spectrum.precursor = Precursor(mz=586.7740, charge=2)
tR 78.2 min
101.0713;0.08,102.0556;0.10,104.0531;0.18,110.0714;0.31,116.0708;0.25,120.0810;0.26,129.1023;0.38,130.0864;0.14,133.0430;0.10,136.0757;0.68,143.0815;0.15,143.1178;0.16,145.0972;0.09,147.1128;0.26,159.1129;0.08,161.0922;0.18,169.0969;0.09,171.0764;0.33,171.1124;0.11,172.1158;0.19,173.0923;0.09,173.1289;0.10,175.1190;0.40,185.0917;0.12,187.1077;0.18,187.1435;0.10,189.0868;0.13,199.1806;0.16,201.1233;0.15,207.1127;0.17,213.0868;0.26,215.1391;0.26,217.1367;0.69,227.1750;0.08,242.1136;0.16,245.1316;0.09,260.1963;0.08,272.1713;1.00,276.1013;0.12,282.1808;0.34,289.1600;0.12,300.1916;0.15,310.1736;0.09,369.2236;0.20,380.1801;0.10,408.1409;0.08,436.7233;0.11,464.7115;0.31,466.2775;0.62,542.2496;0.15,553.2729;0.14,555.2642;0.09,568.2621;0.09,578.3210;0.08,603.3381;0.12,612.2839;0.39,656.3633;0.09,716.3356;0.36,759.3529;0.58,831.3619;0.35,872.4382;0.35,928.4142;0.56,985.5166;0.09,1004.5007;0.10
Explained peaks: y(1) +R at 175.1190; y(4) +YNT at 553.2729; y(5) +Y at 716.3356; y(6) +D at 831.3619; y(7) +P at 928.4142; y(7)^2 at 464.7115; b(2) +ML at 245.1316; a(2) at 217.1367; imm. M at 104.0531; imm. Y at 136.0757
Best candidate: MLPDYYNTR (0.99)
Mods: none
Elemental formula: C52H77N13O16S
Mass error: +0.2 ppm
Share of listed intensity explained: 27%
Observed mass: 1171.533 Da
Stretches of unproven order: M1-L2, Y6-T8

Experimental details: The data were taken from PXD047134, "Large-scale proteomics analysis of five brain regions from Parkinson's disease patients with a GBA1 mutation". organism=Homo sapiens. Recorded for this sample: material: brain tissue; clinical group: idiopathic Parkinson's disease. Proteins were cut into peptides with trypsin. Instrument: Q Exactive HF; fragmentation: HCD.